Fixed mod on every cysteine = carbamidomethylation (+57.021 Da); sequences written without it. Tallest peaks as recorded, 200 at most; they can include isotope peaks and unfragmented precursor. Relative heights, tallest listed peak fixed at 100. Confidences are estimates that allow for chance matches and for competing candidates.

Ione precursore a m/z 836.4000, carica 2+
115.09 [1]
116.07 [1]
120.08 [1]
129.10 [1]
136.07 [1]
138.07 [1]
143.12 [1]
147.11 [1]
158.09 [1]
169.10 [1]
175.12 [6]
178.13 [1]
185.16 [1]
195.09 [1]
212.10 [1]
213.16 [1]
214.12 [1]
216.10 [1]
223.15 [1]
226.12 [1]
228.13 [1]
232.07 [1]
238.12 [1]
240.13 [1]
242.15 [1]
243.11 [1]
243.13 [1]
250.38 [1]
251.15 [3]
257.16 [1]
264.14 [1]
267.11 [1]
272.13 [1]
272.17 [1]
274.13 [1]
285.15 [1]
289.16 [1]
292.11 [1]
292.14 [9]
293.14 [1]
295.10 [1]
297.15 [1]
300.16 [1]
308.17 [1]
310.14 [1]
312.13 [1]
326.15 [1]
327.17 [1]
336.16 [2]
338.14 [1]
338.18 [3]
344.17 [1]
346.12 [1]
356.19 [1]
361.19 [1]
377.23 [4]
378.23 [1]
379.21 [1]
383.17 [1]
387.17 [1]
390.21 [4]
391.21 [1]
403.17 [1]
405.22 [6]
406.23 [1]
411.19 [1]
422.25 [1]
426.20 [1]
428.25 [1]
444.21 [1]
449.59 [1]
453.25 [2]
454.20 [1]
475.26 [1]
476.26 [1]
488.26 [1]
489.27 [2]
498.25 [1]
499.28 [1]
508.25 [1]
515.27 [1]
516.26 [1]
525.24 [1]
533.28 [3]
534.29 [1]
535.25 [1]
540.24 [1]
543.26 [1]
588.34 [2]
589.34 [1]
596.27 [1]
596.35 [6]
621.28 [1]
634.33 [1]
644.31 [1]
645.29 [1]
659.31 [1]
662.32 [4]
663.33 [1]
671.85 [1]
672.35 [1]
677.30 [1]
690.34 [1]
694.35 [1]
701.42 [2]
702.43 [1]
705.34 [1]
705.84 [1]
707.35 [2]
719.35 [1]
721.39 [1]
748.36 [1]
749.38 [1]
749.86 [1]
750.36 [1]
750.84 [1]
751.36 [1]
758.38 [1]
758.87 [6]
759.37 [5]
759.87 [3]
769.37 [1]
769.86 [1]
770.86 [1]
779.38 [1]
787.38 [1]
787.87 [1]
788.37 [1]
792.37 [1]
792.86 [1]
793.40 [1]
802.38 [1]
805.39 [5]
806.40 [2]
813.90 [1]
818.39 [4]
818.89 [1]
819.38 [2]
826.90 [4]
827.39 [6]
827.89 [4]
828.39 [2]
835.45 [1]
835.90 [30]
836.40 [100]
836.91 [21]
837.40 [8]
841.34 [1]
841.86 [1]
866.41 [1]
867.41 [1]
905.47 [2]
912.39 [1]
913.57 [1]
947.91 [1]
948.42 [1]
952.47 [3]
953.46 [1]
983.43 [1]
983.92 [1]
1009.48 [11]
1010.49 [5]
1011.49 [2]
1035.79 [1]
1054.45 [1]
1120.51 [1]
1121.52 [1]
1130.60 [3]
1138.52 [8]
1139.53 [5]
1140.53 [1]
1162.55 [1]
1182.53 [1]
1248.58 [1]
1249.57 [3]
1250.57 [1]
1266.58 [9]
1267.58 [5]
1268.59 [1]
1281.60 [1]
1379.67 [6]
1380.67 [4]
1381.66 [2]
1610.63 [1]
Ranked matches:
- PGHLQEGFGCVVTNR at M+1 90%
Mods: only the fixed ones
Elemental formula: C71H111N23O22S
Calculated monoisotopic mass: 1669.7995 Da
Share of listed intensity explained: 81%
Bonds covered: 14 of 14
Protein match: SERPINE1 mRNA-binding protein 1 (SERBP1, Q8NC51)
Location: 2-16
Stretches of unproven order: none
Assignments: y_1 (175.12), y_2 (289.16), y_3 (390.21), y_4 (489.27), y_5 (588.34), y_6 (748.36), y_7 (805.39), y_8 (952.47), y_9 (1009.48), y_10 (1138.52), y_11 (1266.58), y_12 (1379.67), y_12 2+ (690.34), y_13 2+ (758.87), y_14 2+ (787.38), b_3 (292.14), b_4 (405.22), b_5 (533.28), b_6 (662.32), b_7 (719.35), b_8 (866.41), b_11 (1182.53), b_12 (1281.60), y_1-NH3 (158.09), y_2-NH3 (272.13), y_10-H2O (1120.51), y_11-H2O (1248.58), y_11-NH3 (1249.57), y_13-H2O 2+ (749.86), y_13-NH3 2+ (750.36), b_3-H2O (274.13), b_5-H2O (515.27), b_5-NH3 (516.26), b_6-H2O (644.31), b_6-NH3 (645.29), a_3 (264.14), a_4 (377.23), a_6 (634.33), prec-H2O 2+ (826.90), prec-NH3 2+ (827.39), prec 2+ (835.90), internal-GH (195.09), internal-TN (216.10), internal-HL-CO (223.15), internal-LQ (242.15), internal-HL (251.15), internal-GHL (308.17), internal-HLQ (379.21), internal-HLQE (508.25), immonium F (120.08), b_3 13C (293.14), a_4 13C (378.23), y_3 13C (391.21), b_4 13C (406.23), b_5 13C (534.29), y_5 13C (589.34), b_6 13C (663.33), y_13 2+ 13C (759.37), y_13 2+ 13C2 (759.87), y_7 13C (806.40), prec-NH3 2+ 13C (827.89), prec-NH3 2+ 13C2 (828.39), prec 2+ 13C (836.40), prec 2+ 13C2 (836.91), prec 2+ 13C3 (837.40), b_8 13C (867.41), y_9 13C (1010.49), y_9 13C2 (1011.49), y_10-H2O 13C (1121.52), y_10 13C (1139.53), y_10 13C2 (1140.53), y_11-NH3 13C (1250.57), y_11 13C (1267.58), y_11 13C2 (1268.59), y_12 13C (1380.67), y_12 13C2 (1381.66)

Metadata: Organism: Homo sapiens. Sample details: material: glioblastoma cell line cells. These are HCD spectra.